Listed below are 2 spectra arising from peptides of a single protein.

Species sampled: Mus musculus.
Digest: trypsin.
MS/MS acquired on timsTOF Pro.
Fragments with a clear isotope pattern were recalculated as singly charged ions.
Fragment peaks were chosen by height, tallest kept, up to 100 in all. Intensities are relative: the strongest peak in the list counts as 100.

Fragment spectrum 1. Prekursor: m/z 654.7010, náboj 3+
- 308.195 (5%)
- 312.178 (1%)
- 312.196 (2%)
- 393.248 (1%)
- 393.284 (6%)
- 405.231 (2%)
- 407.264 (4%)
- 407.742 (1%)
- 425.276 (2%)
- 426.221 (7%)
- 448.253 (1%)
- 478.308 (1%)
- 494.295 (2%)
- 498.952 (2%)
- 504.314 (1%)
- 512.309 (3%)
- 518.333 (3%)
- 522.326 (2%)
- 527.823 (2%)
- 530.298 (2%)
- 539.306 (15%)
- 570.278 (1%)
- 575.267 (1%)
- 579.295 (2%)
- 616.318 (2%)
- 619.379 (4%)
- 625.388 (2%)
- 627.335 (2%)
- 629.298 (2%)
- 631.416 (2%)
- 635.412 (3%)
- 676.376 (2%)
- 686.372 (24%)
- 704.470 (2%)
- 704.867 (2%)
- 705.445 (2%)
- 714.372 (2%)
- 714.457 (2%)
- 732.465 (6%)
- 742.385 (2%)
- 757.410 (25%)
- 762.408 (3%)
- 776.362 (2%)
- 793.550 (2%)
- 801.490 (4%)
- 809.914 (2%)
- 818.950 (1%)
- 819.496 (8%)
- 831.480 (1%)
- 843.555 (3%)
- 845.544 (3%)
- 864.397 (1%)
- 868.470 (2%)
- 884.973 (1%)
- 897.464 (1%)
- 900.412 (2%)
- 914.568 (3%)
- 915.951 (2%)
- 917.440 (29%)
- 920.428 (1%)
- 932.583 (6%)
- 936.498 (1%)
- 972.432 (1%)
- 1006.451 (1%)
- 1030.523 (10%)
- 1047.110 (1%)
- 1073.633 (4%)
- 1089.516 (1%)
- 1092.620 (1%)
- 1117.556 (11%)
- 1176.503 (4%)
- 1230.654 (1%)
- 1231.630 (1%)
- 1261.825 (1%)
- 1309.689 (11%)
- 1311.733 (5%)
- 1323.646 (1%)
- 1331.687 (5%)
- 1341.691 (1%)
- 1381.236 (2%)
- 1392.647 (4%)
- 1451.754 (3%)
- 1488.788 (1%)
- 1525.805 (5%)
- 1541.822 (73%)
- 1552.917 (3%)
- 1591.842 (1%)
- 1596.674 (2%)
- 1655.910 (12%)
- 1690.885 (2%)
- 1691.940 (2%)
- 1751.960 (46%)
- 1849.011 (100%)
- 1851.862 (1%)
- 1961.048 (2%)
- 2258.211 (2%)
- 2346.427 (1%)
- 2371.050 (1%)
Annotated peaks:
- y16+, 1849.011
- y13+, 1541.822
- y15+, 1751.960
- y7+, 917.440
- y6+, 757.410
- y5+, 686.372
- y4+, 539.306
- y9+, 1117.556
- y8+, 1030.523
- y3+, 426.221
- b9+, 932.583
- b7+, 732.465
- y11+, 1331.687
- b3+, 308.195
- int(PPLPLT), 619.379
- int(PLTLS), 512.309
- y13-H2O++, 762.408
- b5+, 518.333
- int(PLPLTL), 635.412
- b9-H2O+, 914.568
- b8+, 845.544
- y7-NH3+, 900.412
- int(PLPLT), 522.326
- int(PLTLSL), 625.388
- b7-H2O+, 714.457
- b6+, 631.416
- int(LPLT), 425.276
- y12-NH3++, 714.372
- a7+, 704.470
- y14-H2O++, 818.950
- y2+, 312.178
Top hit: LPPLPLTLSLC[+57.0215]AFLNHR, probability 99%

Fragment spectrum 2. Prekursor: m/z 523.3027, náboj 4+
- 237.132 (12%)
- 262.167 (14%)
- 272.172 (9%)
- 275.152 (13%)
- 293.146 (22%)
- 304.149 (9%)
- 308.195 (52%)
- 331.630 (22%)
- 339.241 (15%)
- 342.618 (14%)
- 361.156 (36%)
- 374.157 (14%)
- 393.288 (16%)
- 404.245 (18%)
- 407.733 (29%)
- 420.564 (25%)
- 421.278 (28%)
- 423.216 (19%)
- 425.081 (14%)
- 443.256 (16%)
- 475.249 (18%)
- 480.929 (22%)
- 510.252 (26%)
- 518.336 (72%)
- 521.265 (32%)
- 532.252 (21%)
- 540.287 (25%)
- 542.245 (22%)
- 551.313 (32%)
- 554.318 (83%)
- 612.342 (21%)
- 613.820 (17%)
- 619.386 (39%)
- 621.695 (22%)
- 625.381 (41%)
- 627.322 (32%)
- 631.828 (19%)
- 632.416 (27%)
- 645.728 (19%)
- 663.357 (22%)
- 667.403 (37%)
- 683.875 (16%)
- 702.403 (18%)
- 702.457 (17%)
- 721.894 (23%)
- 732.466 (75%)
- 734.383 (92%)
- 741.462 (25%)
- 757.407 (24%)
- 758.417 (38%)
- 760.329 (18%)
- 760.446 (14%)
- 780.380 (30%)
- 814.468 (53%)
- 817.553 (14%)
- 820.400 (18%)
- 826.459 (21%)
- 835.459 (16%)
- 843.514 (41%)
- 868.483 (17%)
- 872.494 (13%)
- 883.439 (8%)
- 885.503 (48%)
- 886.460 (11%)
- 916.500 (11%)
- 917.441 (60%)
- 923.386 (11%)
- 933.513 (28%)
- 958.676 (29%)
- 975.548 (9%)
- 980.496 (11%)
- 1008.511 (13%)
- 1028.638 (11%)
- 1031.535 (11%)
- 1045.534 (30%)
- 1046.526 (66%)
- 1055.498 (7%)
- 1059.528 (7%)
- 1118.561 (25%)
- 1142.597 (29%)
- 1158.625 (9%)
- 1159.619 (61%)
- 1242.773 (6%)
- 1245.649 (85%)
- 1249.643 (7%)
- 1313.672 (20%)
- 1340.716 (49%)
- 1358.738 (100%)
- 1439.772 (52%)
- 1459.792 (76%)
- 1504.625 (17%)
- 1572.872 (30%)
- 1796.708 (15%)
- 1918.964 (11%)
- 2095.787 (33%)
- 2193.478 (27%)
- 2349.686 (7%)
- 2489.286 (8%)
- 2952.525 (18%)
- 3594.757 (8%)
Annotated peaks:
- y11+, 1358.738
- y10+, 1245.649
- y4+, 554.318
- y12+, 1459.792
- b7+, 732.466
- b5+, 518.336
- y6+, 814.468
- b3+, 308.195
- y11-H2O+, 1340.716
- y7+, 885.503
- int(PPLPLT), 619.386
- y5+, 667.403
- int(SLC[+57.0215]), 361.156
- y8+, 1045.534
- y13+, 1572.872
- y6++, 407.733
- b4+, 421.278
- y12-NH3++, 721.894
- y14-H2O++, 826.459
- y7-NH3+, 868.483
- a4+, 393.288
- y7++, 443.256
- y14++, 835.459
- y9+, 1158.625
Top hit: LPPLPLTLSLC[+57.0215]AFLNHRK, probability 99%

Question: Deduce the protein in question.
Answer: Mitochondrial import receptor subunit TOM40 homolog (Tomm40, Q9QYA2).

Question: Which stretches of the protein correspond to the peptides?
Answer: LPPLPLTLSLCAFLNHR (332-348), LPPLPLTLSLCAFLNHRK (332-349).

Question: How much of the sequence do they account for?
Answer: Coverage = 18/361 residues = 5%.